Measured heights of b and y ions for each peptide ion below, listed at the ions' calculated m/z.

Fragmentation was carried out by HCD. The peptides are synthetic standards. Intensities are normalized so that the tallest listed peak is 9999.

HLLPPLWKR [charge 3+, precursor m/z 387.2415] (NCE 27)
(175.119,2015) y1
(231.147,2668) b4++
(245.150,682) y3++
(251.150,2428) b2
(279.674,926) b5++
(303.214,2087) y2
(350.219,812) y5++
(364.234,7143) b3
(398.745,5122) y6++
(429.255,56) b7++
(455.287,543) y7++
(461.287,5463) b4
(489.293,9999) y3
(511.829,109) y8++
(558.340,171) b5
(602.377,3733) y4
(671.424,680) b6
(699.430,3784) y5
(796.483,853) y6

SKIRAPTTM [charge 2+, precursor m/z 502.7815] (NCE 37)
(150.058,7529) y1
(216.134,2510) b2
(251.106,5024) y2
(278.682,604) b5++
(327.208,380) b6++
(329.218,796) b3
(377.732,832) b7++
(428.256,539) b8++
(449.206,666) y4
(459.265,212) y8++
(485.319,2199) b4
(520.244,291) y5
(556.357,3076) b5
(653.409,540) b6
(676.345,3027) y6
(754.457,2863) b7
(789.429,9999) y7
(855.505,1088) b8

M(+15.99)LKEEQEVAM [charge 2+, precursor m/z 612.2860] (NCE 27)
(150.058,3711) y1
(221.095,5956) y2
(261.127,328) b2
(320.164,366) y3
(388.186,1094) b6++
(389.222,175) b3
(452.708,7914) b7++
(502.242,2344) b8++
(518.264,278) b4
(537.760,536) b9++
(538.768,130) y9++
(647.307,619) b5
(775.365,1656) b6
(904.408,9999) b7
(963.445,335) y8
(1003.477,3894) b8
(1074.514,981) b9

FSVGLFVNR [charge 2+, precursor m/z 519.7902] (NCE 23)
(175.119,200) y1
(235.108,4270) b2
(289.162,921) y2
(324.695,209) y5++
(334.176,446) b3
(353.206,33) y6++
(388.230,1792) y3
(391.198,1009) b4
(402.740,3742) y7++
(446.256,427) y8++
(504.282,1227) b5
(535.299,6493) y4
(648.383,2033) y5
(651.350,307) b6
(705.404,9999) y6
(750.419,137) b7
(804.473,5082) y7
(864.461,63) b8
(891.505,1692) y8